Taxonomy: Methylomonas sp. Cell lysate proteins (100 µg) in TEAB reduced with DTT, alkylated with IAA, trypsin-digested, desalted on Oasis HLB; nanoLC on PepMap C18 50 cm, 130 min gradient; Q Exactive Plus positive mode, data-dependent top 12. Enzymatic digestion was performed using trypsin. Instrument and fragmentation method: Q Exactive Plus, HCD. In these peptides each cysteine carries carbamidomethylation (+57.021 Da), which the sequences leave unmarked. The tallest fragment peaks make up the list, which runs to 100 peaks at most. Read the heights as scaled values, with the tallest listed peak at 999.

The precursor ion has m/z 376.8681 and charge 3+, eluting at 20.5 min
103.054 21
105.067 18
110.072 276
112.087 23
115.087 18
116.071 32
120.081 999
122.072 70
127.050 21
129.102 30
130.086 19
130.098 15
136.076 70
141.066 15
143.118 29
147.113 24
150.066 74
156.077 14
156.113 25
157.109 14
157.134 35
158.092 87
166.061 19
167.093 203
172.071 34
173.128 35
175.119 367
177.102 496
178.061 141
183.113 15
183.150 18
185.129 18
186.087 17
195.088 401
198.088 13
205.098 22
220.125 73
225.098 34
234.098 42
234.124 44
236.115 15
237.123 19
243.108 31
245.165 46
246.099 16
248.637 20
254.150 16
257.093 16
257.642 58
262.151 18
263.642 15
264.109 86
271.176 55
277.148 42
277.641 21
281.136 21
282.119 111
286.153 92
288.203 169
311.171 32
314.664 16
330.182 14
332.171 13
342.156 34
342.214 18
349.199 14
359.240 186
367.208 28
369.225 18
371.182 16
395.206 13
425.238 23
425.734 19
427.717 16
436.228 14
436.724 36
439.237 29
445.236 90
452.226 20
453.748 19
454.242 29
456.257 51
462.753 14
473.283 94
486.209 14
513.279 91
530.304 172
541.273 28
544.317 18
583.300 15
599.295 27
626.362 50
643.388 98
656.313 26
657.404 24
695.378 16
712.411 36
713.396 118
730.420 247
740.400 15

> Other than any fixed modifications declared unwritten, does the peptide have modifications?
No, nothing to report.

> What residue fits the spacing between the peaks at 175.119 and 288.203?
gap=113.084; residue=leucine or isoleucine (L/I); residue mass=113.084

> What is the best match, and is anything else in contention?
- GFGHSLGNALR | very high, 99%

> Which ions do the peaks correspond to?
{"H immonium": 110.072, "R-NH3 immonium": 112.087, "F immonium": 120.081, "y1-H2O": 157.109, "internal AL-CO": 157.134, "y1-NH3": 158.092, "internal GH-CO": 167.093, "internal GN": 172.071, "y1": 175.119, "a2": 177.102, "internal AL": 185.129, "internal NA": 186.087, "internal GH": 195.088, "b2": 205.098, "internal HS": 225.098, "a3": 234.124, "internal GNA": 243.108, "internal GHS-H2O": 264.109, "y2-NH3": 271.176, "internal GHS": 282.119, "y2": 288.203, "internal FGH": 342.156, "y3-NH3": 342.214, "y3": 359.240, "internal GHSL": 395.206, "y8-H2O²⁺": 425.238, "y8-NH3²⁺": 425.734, "y9-H2O²⁺": 453.748, "y9-NH3²⁺": 454.242, "y4-NH3": 456.257, "y9²⁺": 462.753, "y4": 473.283, "b5": 486.209, "y5-NH3": 513.279, "y5": 530.304, "b6": 599.295, "y6-NH3": 626.362, "y6": 643.388, "b7": 656.313, "y7-H2O": 712.411, "y7-NH3": 713.396, "y7": 730.420}